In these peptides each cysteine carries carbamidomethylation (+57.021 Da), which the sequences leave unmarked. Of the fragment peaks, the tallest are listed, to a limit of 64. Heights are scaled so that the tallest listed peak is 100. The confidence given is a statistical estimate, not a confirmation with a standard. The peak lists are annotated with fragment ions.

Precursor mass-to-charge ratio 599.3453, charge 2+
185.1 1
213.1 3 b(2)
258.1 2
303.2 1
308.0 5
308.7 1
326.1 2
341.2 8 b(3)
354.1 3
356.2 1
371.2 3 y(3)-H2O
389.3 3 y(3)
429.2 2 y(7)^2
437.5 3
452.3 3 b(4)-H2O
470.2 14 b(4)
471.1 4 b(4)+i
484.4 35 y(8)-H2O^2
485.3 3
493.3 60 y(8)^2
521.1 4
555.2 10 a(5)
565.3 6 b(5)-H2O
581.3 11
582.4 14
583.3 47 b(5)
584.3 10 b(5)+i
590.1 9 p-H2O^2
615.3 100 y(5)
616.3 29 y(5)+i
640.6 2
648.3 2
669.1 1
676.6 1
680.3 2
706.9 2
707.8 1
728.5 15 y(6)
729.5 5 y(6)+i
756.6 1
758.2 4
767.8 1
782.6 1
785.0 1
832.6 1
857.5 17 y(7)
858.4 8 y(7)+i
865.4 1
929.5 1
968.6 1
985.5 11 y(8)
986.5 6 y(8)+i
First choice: LVQEIPETLR
Posterior probability: 99%
Close rivals: none close
Calculated mass: 1196.6765 Da
Precursor mass error: -0.4 ppm
Bond coverage: 5 of 9
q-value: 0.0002
Source protein: Isoform 5 of SH3 domain-containing protein 21 (SH3D21, A4FU49-6)
Organism: Homo sapiens
Precursor neutral mass: 1196.676 Da
Stretches of unproven order: L1-V2, P6-E7, T8-R10

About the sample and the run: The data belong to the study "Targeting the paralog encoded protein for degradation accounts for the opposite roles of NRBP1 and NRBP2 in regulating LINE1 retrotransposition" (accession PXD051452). organism=Homo sapiens. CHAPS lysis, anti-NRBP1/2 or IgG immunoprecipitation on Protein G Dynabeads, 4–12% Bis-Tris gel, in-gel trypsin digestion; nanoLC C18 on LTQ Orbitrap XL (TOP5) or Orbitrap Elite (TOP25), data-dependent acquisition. Sample details: strain: MCF-7; material: cells; extract: immunoprecipitate, in-gel trypsin digest. Proteins were subjected to digestion with trypsin. The fragment scans are low resolution (about ±0.5 m/z).